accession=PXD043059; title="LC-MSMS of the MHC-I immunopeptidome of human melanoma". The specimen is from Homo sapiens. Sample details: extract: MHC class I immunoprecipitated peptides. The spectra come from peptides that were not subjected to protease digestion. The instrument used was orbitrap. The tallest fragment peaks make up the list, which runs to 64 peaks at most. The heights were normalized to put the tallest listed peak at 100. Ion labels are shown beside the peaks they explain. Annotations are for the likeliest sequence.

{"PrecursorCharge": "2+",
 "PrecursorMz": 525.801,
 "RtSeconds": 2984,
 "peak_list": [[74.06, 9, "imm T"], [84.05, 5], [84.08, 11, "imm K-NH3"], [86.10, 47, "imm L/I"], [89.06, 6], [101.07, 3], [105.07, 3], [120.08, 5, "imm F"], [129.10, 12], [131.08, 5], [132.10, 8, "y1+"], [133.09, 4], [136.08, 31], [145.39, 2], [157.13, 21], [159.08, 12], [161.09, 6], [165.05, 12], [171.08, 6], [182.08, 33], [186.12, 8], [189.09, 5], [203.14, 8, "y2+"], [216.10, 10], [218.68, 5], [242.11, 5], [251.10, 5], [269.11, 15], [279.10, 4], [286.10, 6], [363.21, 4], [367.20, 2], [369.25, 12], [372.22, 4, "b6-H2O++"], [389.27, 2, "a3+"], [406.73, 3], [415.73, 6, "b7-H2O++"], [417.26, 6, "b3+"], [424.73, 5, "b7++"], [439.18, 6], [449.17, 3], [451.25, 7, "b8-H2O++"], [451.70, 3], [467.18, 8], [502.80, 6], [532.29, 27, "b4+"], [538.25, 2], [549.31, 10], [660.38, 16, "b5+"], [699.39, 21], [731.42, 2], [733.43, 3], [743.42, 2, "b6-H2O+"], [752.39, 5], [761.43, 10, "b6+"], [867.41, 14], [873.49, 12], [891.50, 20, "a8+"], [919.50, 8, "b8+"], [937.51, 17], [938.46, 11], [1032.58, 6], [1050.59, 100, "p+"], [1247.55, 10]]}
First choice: RFIDKTSAL (prob. 99%)
Modifications: none